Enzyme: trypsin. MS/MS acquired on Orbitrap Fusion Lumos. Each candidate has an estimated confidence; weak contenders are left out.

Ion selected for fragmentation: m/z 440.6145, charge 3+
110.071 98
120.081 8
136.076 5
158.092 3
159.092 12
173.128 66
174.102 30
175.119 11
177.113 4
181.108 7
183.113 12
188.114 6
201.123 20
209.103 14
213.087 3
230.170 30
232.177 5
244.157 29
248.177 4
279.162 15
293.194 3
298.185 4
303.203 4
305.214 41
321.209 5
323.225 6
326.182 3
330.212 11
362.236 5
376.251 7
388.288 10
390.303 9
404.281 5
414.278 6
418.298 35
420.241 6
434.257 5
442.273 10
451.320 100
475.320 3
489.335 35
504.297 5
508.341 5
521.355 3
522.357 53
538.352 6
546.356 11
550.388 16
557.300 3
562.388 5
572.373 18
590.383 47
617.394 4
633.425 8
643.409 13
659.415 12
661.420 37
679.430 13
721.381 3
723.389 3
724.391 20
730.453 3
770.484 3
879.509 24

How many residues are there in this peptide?
7 residues in total.

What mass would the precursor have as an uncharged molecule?
Computed: 1318.822 Da. Method: (m/z − 1.00728) × 3.

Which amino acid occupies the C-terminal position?
K = lysine.

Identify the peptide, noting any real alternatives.
[TMTpro]-LATAHAK[TMTpro]
Confidence: high
Other candidates: none

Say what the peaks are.
| m/z | ion |
|---|---|
| 110.071 | immonium H |
| 181.108 | int AH-CO |
| 209.103 | int AH |
| 244.157 | y4³⁺ |
| 305.214 | cleaved tag |
| 330.212 | y3²⁺ |
| 390.303 | a1 |
| 418.298 | b1 |
| 451.320 | y1 |
| 489.335 | b2 |
| 522.357 | y2 |
| 562.388 | a3 |
| 572.373 | b3-H2O |
| 590.383 | b3 |
| 633.425 | a4 |
| 643.409 | b4-H2O |
| 659.415 | y3 |
| 661.420 | b4 |
| 730.453 | y4 |